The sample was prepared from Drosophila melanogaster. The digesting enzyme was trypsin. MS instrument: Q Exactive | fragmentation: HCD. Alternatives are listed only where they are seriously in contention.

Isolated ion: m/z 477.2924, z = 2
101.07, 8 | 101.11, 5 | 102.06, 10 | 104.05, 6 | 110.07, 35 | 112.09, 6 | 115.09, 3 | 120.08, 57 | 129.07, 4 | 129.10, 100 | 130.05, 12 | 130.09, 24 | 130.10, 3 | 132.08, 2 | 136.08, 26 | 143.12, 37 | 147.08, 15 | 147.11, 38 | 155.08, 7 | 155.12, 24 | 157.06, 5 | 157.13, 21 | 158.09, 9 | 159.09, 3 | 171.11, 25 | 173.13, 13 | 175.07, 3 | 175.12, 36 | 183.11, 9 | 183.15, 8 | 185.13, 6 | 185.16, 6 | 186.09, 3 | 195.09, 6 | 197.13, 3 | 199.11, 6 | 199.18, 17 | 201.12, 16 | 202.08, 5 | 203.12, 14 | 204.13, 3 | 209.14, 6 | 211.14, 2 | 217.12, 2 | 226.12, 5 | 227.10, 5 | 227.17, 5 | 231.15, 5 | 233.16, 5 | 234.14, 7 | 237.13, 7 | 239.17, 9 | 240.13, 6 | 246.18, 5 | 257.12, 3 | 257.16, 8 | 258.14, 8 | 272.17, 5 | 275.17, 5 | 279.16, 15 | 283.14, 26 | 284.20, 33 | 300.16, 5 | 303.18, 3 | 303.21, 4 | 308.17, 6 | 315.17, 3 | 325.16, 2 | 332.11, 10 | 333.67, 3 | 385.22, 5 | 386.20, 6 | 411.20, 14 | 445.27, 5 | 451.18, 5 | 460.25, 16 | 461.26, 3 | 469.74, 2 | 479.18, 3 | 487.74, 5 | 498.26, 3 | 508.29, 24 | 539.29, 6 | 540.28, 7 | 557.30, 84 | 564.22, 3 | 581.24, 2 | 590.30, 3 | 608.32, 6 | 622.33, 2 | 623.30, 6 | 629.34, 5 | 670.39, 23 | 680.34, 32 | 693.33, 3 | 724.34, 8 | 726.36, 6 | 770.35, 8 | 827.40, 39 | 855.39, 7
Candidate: GLILPGQQK
Certainty: 0.99
PTMs: none; Chemical formula: C43H76N12O12; Calculated mass: 952.5706 Da; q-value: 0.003; Protein's organism: Drosophila melanogaster; Neutral mass: 952.570 Da; Cleavage: one end was not made by the enzyme; Order not fixed by the main ion series: G1-L2, G6-Q7
Assignments:
147.11	y1
275.17	y2
460.25	y4
557.30	y5
279.16	y5++
670.39	y6
171.11	b2
284.20	b3
129.10	y1-H2O
130.09	y1-NH3
257.16	y2-H2O
258.14	y2-NH3
385.22	y3-H2O
386.20	y3-NH3
540.28	y5-NH3
143.12	a2
283.14	internal-PGQ
411.20	internal-PGQQ
101.07	Imm-Q
101.11	Imm-K